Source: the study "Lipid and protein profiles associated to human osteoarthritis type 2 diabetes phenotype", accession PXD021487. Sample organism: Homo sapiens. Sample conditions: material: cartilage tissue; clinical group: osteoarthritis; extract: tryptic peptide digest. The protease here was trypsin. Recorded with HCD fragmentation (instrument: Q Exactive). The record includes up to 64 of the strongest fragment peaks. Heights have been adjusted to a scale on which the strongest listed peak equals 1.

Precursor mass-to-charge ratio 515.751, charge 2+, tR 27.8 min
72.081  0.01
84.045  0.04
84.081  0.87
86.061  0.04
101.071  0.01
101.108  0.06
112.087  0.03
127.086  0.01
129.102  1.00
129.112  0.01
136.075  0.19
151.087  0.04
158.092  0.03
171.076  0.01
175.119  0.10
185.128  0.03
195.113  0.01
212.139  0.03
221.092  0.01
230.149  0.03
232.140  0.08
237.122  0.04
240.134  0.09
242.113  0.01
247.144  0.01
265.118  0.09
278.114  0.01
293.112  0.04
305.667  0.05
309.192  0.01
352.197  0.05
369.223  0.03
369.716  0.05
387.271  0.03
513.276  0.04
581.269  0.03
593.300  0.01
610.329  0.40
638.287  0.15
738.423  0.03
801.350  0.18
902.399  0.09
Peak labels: 175.119 [y1 +R], 232.140 [y2 +G], 581.269 [y5 +GYQ[+0.9840]], 638.287 [y6 +G], 801.350 [y7 +Y], 902.399 [y8 +T], 230.149 [b2 +KT], 158.092 [y1-NH3], 212.139 [b2-H2O], 101.108 [a1], 278.114 [int. YGG], 84.081 [imm. K-NH3], 112.087 [imm. R-NH3], 129.112 [imm. R], 136.075 [imm. Y]
Putative IDs:
1. KTYGGYQ[+0.9840]GR: probable
Modified residues: deamidation on Q7 | Formula: C45H67N13O15 | Calculated monoisotopic mass: 1029.4880 Da | Share of listed intensity explained: 46% | Protein match: Hyaluronan and proteoglycan link protein 1 (HAPLN1, P10915) | Position in protein: 103-111 | Species: Homo sapiens | Residues the ladder does not order: G5-Q7